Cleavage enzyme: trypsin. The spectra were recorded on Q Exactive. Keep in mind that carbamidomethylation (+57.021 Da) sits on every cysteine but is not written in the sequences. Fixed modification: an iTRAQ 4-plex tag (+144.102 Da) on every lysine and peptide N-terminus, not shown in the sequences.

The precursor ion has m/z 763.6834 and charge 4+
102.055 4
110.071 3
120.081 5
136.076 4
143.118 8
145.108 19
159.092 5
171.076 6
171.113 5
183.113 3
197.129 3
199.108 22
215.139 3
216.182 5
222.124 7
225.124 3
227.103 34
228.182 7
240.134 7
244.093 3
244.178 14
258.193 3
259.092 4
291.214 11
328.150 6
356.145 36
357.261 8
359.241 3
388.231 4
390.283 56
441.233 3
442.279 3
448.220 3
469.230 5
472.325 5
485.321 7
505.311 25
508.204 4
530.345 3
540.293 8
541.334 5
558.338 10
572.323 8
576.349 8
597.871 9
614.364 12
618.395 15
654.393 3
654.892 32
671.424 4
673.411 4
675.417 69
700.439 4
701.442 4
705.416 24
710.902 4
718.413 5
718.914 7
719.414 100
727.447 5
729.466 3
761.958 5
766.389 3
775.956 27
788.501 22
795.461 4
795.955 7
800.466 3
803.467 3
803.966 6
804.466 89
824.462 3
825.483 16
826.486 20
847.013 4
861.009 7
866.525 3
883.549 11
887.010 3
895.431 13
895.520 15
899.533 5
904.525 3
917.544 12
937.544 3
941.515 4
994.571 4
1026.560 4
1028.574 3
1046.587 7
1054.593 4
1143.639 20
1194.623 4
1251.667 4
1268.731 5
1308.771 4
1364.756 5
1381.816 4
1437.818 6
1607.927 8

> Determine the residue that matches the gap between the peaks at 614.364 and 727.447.
Observed 113.083, residue mass 113.084, matched to leucine or isoleucine (L/I).

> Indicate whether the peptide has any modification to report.
No modification to report.

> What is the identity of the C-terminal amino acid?
V = valine.

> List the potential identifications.
VIQELRPTLNELGISTPEELGLDKV, 0.99

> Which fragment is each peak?
719.414 -> b11^2, 804.466 -> b13^2, 675.417 -> y5, 390.283 -> y2, 356.145 -> internal-PEE, 227.103 -> internal-PE, 654.892 -> b10^2, 775.956 -> b12^2, 505.311 -> y3, 788.501 -> y6, 199.108 -> internal-PT, 1143.639 -> y9, 145.108 -> intact tag, 895.520 -> b15-H2O^2, 618.395 -> y4, 244.178 -> b1, 917.544 -> y7, 614.364 -> b4, 883.549 -> b6, 558.338 -> internal-GLDK, 597.871 -> b9^2, 1607.927 -> b13, 357.261 -> b2, 143.118 -> internal-LG-CO, 572.323 -> y9^2, 861.009 -> b14^2, 795.955 -> b13-NH3^2, 1046.587 -> y8, 485.321 -> b3, 328.150 -> internal-TPE, 1437.818 -> b11, 216.182 -> a1, 171.113 -> internal-LG, 541.334 -> b8^2, 469.230 -> internal-PEEL, 727.447 -> b5, 899.533 -> y7-H2O, 710.902 -> b11-NH3^2, 259.092 -> internal-EE, 795.461 -> b13-H2O^2, 102.055 -> Imm-E, 388.231 -> internal-DK, 994.571 -> b17-H2O^2, 1308.771 -> b10, 215.139 -> internal-TL, 904.525 -> b15^2, 244.093 -> internal-NE, 866.525 -> b6-NH3, 442.279 -> b6^2, 197.129 -> internal-TL-H2O, 1028.574 -> y8-H2O

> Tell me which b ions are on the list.
b1, b2, b3, b4, b5, b6, b8, b9, b10, b11, b12, b13, b14 and b15.

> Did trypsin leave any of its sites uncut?
Number missed: 1, directly after K24.

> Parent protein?
Cytochrome c oxidase subunit 5A, mitochondrial (Cox5a, P12787), residues 122 to 146.